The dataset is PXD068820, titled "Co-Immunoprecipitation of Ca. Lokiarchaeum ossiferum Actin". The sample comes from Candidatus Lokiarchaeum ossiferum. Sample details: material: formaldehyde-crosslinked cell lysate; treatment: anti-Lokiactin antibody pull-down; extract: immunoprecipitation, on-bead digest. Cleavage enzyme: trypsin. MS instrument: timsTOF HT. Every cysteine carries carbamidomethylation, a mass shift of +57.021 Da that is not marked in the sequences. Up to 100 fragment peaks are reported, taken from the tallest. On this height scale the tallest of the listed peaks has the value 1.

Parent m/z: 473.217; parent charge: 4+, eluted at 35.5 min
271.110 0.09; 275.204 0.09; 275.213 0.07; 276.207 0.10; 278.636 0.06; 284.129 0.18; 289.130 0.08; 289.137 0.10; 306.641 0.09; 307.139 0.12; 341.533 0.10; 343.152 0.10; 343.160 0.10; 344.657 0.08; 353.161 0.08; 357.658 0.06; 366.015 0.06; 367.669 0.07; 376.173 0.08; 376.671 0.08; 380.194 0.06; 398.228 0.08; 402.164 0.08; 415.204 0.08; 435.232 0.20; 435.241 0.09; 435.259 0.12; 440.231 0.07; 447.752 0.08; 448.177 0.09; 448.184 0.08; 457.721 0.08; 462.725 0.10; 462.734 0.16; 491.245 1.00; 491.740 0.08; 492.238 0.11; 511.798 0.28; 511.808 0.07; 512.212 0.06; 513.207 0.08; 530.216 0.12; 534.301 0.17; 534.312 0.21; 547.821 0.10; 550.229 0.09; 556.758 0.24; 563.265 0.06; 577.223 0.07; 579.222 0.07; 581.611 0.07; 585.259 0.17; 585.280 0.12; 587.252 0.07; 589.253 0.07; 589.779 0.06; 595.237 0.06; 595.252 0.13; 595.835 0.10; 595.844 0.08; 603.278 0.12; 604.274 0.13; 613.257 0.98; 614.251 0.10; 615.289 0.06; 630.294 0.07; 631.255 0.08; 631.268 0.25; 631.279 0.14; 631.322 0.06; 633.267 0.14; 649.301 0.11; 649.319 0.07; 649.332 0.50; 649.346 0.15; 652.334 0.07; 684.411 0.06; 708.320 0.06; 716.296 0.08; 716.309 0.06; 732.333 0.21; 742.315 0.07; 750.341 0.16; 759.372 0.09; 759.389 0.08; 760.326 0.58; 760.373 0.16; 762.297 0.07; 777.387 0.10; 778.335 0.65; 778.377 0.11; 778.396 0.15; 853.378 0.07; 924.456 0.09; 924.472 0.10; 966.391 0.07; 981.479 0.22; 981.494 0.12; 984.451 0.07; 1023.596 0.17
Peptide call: EERDTFMGFQDVCKK
Probability: 99%
Competing matches: -
PTMs: only the fixed ones
Molecular formula: C80H124N22O27S2
Theoretical neutral mass: 1888.8448 Da
Intensity explained: 47%
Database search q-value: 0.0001
Protein match: Crotonobetainyl-CoA reductase (NEF87_003131, A0ABY6HW85)
Annotated peaks: 275.204: y(2) | 435.241: y(3) | 534.312: y(4) | 649.332: y(5) | 777.387: y(6) | 924.456: y(7) | 462.734: y(7)++ | 981.479: y(8) | 491.245: y(8)++ | 556.758: y(9)++ | 630.294: y(10)++ | 530.216: b(4) | 631.268: b(5) | 778.335: b(6) | 966.391: b(8) | 631.322: y(5)-H2O | 759.389: y(6)-H2O | 760.373: y(6)-NH3 | 380.194: y(6)-H2O++ | 512.212: b(4)-H2O | 613.257: b(5)-H2O | 614.251: b(5)-NH3 | 760.326: b(6)-H2O | 750.341: a(6) | 289.130: internal-CK | 343.160: internal-QDV | 448.184: internal-GFQD